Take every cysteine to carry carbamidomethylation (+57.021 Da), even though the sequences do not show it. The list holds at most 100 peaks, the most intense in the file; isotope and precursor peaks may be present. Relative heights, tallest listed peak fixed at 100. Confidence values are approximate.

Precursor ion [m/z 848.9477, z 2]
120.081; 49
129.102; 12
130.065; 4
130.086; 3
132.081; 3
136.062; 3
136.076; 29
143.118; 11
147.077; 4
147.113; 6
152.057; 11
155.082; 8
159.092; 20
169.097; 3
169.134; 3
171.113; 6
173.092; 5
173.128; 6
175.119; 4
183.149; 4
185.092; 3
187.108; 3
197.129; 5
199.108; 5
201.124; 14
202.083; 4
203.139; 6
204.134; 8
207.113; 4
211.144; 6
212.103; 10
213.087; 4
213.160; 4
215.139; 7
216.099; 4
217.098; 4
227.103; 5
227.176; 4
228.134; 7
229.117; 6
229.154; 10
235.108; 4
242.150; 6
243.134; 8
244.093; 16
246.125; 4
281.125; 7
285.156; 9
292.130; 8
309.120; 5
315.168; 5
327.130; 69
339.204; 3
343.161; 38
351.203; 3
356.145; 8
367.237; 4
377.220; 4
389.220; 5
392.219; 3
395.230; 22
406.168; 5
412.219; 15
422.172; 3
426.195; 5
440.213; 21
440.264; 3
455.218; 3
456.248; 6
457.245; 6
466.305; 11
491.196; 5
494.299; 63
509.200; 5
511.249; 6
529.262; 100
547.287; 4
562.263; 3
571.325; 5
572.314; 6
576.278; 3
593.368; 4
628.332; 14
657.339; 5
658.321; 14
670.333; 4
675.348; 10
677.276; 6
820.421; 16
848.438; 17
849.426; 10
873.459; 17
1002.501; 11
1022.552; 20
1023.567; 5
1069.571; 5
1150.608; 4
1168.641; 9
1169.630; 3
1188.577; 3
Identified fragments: y2 = 203.139, y6 = 529.262, y7 = 628.332, y11 = 1022.552, y12 = 1150.608, b5 = 547.287, b6 = 675.348, b10 = 1069.571, b11 = 1168.641, y6-H2O = 511.249, b6-H2O = 657.339, b6-NH3 = 658.321, a2 = 129.102, PGG internal = 212.103, GIN internal = 285.156, PGGD internal = 327.130, GGDL internal = 343.161, PPTV internal = 395.230, PGGDL internal = 440.213, PPTVV internal = 494.299, immonium Y = 136.076
Best match: VGINYQPPTVVPGGDLA 0.70

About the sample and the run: Organism(s): Mus musculus. Sample details: strain: NOD; material: pancreatic islets. Digestion protease: trypsin. Which instrument? timsTOF. Peaks come from MaxQuant's processed lists, in which most multiply charged fragments are given as 1+.